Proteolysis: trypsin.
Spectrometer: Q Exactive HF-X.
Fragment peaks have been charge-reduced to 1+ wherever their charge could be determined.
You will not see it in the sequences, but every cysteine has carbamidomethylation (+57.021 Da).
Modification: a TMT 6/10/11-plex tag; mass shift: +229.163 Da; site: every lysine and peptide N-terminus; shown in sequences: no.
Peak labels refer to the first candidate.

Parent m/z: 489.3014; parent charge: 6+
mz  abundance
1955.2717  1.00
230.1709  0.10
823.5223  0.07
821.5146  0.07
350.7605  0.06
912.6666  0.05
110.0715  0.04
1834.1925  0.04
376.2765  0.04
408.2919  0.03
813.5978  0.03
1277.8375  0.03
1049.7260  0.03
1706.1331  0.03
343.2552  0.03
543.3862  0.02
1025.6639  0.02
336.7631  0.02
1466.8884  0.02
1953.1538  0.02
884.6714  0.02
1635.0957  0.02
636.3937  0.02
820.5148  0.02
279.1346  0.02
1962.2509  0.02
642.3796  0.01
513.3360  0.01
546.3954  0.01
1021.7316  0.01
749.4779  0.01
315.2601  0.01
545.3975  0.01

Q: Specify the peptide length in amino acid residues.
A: It has 17 residues.

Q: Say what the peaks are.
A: tag ion 230.1709; b4 912.6666; H immonium 110.0715; b10 1834.1925; y1 376.2765; b3 813.5978; b7 1277.8375; b5 1049.7260; b9 1706.1331; b1 343.2552; a4 884.6714; b8 1635.0957; b11 1962.2509; y3 642.3796; y2 513.3360; a5 1021.7316; a1 315.2601

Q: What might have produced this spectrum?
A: LIKVHLDKAQQNNVEHK - 0.99

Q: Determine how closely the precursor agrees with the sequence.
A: That is an error of +0.4 ppm, since the calculated m/z is 489.3012.

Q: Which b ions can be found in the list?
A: b1, b3, b4, b5, b7, b8, b9, b10 and b11.

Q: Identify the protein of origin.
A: Small ribosomal subunit protein eS7 (RPS7, P62081), residues 153 to 169.